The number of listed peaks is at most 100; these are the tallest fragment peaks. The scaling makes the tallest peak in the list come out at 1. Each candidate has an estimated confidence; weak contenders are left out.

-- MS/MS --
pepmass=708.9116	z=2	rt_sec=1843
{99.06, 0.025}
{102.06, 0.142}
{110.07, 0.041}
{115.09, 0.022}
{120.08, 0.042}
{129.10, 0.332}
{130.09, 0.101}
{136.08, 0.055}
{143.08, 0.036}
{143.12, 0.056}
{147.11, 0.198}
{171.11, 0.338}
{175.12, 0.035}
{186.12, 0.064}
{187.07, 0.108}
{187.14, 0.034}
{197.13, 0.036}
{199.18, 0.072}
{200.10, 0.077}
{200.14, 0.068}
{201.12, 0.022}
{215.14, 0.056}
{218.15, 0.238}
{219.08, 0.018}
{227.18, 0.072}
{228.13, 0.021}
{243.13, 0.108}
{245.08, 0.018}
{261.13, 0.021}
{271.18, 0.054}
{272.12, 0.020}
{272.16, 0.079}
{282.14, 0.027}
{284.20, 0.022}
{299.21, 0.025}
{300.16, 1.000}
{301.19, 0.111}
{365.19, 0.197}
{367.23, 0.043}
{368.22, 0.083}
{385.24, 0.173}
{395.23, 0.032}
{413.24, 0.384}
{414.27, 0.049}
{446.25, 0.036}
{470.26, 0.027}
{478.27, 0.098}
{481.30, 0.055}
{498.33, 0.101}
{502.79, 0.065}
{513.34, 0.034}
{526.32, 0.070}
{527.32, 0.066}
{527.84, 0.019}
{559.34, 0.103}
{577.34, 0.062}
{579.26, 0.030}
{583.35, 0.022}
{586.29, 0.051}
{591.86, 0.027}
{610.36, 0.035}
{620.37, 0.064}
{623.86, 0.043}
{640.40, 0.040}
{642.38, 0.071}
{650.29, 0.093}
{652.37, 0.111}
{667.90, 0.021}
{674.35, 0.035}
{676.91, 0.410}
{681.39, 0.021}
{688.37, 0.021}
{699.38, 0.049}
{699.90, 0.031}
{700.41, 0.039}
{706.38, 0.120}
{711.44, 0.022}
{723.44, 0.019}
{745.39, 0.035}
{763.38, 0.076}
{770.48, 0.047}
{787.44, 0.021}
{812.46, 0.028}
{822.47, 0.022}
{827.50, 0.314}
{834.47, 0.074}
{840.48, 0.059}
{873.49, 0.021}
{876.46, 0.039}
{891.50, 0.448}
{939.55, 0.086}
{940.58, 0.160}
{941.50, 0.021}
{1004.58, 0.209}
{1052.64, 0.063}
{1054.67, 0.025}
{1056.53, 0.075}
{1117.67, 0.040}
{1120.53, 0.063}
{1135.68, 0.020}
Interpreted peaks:
m/z 102.06: imm(E)
m/z 129.10: y1-H2O
m/z 130.09: y1-NH3
m/z 143.12: a2
m/z 147.11: y1
m/z 171.11: b2
m/z 186.12: int(GK)
m/z 187.07: int(GE)
m/z 199.18: int(LL-CO)
m/z 200.14: y2-H2O
m/z 201.12: y2-NH3
m/z 215.14: int(EL-CO)
m/z 218.15: y2
m/z 219.08: int(M(ox)A)
m/z 227.18: int(LL)
m/z 243.13: int(EL)
m/z 261.13: int(IM(ox))
m/z 272.16: a3
m/z 282.14: b3-H2O
m/z 284.20: int(LLG)
m/z 299.21: int(LGK)
m/z 300.16: b3
m/z 301.19: y3-CH4SO
m/z 365.19: y3
m/z 385.24: a4
m/z 395.23: b4-H2O
m/z 413.24: b4
m/z 414.27: y4-CH4SO
m/z 446.25: y8 2+
m/z 478.27: y4
m/z 498.33: a5
m/z 502.79: y9 2+
m/z 513.34: y5-CH4SO
m/z 526.32: b5
m/z 559.34: y10 2+
m/z 577.34: y5
m/z 583.35: b6
m/z 591.86: y11-CH4SO 2+
m/z 620.37: y12-CH4SO 2+
m/z 623.86: y11 2+
m/z 642.38: y6-CH4SO
m/z 652.37: y12 2+
m/z 676.91: parent-CH4SO 2+
m/z 688.37: y6-H2O
m/z 699.90: parent-H2O 2+
m/z 700.41: parent-H2O 2+ iso1
m/z 706.38: y6
m/z 711.44: b7
m/z 770.48: y7-CH4SO
m/z 822.47: b8-H2O
m/z 827.50: y8-CH4SO
m/z 834.47: y7
m/z 840.48: b8
m/z 873.49: y8-H2O
m/z 891.50: y8
m/z 939.55: b9
m/z 940.58: y9-CH4SO
m/z 1004.58: y9
m/z 1052.64: b10
m/z 1117.67: y10
m/z 1135.68: b11-CH4SO
Sequence: LGELLGKEVIM(ox)AK
Probability correct: 99%
Calculated mass: 1415.8058 Da | Share of listed intensity explained: 82% | Source protein: Phosphoglycerate kinase (pgk, A3DBQ0) | Residues: 84-96 | Measured neutral mass: 1415.809 Da
Probable second peptide in the scan: AAGVDELIAEM(ox)QR, 2+, precursor 709.85. Ions: b2 143.08, y1 175.12, b3 200.10, y4 579.26, y5 650.29, y6 763.38, y7 876.46, y9 1120.53

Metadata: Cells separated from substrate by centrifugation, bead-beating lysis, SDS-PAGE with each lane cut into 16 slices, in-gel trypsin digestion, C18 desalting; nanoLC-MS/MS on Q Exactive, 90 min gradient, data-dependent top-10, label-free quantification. Recorded for this sample: organism: SEM1b microbial consortium (Ruminiclostridium thermocellum, Coprothermobacter proteolyticus, Methanothermobacter thermautotrophicus and others); material: cells from culture; medium: spruce cellulose medium; time: 23 h. Proteins were proteolysed with trypsin. Setup: Q Exactive, HCD.